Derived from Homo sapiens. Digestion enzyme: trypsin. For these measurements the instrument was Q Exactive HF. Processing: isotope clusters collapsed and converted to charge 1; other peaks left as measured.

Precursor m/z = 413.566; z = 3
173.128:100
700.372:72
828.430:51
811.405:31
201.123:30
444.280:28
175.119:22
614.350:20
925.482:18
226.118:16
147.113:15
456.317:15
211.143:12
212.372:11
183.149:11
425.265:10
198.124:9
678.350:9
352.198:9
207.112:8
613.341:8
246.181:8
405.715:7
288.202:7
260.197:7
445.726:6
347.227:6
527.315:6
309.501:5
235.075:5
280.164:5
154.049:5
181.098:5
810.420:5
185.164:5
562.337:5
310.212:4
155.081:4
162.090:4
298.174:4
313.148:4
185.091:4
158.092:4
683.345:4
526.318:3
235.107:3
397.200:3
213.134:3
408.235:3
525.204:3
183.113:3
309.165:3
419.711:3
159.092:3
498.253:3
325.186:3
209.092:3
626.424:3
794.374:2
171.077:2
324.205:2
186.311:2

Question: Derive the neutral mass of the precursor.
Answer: 1237.676 Da, which is the difference m/z − 1.00728 multiplied by 3.

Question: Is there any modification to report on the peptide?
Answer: No modification to report.

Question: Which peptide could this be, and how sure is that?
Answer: SILPQSSTHIR - 99%

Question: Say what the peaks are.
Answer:
173.13  a(2)+
700.37  y(6)+
828.43  y(7)+
811.41  y(7)-NH3+
201.12  b(2)+
175.12  y(1)+
925.48  y(8)+
226.12  int PQ
211.14  int LP
183.15  int LP-CO
425.27  y(3)+
198.12  int PQ-CO
352.20  int THI
613.34  y(5)+
405.72  y(7)-H2O++
288.20  y(2)+
810.42  y(7)-H2O+
313.15  int PQS
158.09  y(1)-NH3+
683.35  y(6)-NH3+
213.13  y(3)++
408.24  y(3)-NH3+
183.11  b(2)-H2O+
309.17  y(8)+++